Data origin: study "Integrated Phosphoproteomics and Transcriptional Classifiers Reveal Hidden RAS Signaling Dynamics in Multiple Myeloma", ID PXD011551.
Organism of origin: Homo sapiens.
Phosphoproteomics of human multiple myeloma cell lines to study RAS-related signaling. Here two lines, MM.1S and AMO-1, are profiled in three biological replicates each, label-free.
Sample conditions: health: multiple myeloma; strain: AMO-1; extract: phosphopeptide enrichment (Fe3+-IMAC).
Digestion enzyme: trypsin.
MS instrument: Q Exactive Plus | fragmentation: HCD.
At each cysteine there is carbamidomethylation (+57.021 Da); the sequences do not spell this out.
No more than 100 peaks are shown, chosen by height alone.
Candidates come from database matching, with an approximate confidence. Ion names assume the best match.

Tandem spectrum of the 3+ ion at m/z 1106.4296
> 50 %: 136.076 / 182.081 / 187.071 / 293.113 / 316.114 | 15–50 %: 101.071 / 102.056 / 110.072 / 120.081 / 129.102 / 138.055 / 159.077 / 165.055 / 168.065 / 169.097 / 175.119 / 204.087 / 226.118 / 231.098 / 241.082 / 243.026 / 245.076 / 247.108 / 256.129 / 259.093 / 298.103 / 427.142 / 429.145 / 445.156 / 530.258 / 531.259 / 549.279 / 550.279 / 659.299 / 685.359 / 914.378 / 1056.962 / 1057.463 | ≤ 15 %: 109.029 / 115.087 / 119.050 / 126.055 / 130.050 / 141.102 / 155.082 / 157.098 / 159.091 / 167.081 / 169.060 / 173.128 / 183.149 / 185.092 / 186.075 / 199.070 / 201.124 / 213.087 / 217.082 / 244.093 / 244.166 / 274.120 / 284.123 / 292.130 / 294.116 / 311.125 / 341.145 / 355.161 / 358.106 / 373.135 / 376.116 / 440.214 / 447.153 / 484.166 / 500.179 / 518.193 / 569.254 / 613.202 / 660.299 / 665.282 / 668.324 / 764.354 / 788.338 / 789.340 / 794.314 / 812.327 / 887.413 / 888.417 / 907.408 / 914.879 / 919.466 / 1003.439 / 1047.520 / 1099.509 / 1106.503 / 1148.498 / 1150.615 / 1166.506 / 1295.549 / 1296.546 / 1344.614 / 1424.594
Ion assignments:
m/z 102.056: imm(E)
m/z 159.077: a2
m/z 169.060: b2-18
m/z 175.119: y1
m/z 187.071: b2
m/z 298.103: b3-18
m/z 316.114: b3
m/z 427.142: b4-18
m/z 445.156: b4
m/z 484.166: b5-18
m/z 1047.520: y10
ID: GEEEGEEEGEEEEEESSDSSSSSDGEGALRR - 60%
Precursor neutral mass: 3316.267 Da